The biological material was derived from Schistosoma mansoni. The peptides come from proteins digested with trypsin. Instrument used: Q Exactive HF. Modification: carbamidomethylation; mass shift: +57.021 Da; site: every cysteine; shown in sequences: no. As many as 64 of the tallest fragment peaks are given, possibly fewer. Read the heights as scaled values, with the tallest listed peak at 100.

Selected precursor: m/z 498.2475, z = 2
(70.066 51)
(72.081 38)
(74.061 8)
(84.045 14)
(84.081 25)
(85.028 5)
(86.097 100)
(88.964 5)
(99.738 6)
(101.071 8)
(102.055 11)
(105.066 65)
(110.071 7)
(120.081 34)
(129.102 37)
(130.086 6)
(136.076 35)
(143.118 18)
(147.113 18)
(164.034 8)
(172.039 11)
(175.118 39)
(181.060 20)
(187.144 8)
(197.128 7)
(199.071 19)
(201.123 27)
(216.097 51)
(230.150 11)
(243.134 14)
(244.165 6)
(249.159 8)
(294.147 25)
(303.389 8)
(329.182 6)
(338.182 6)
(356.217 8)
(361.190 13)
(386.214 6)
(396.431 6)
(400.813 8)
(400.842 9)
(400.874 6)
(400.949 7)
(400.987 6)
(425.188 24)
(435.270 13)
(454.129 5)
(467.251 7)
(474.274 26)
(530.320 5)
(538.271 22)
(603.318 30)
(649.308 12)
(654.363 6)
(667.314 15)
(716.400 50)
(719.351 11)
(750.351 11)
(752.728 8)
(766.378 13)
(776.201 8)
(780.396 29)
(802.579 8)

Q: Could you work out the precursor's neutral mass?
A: The neutral mass is 994.480 Da, from (m/z − 1.00728) × 2.

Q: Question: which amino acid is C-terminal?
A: Lysine (K)

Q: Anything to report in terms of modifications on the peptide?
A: Yes; oxidation on M7.

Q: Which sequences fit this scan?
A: SQLELMM(ox)K - 95%

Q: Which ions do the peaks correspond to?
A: 86.097 imm(L/I) | 216.097 b2 | 716.400 y6-CH4SO | 129.102 y1-H2O | 603.318 y5-CH4SO | 780.396 y6 | 474.274 y4-CH4SO | 84.081 imm(K-NH3) | 294.147 y2 | 425.188 y3 | 538.271 y4 | 199.071 b2-NH3 | 147.113 y1 | 667.314 y5 | 84.045 imm(E-H2O) | 361.190 y3-CH4SO | 649.308 y5-H2O | 102.055 imm(E) | 230.150 y2-CH4SO | 356.217 internal LEL | 101.071 imm(Q) | 329.182 b3 | 130.086 y1-NH3

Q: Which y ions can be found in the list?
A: y1, y2, y3, y4, y5 and y6.

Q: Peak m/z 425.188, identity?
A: The ion y3 accounts for m/z 425.188: the last 3 residues (MMK), charge 1+.

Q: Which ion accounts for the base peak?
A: That peak, m/z 86.097, is imm(L/I): the immonium ion of leucine or isoleucine.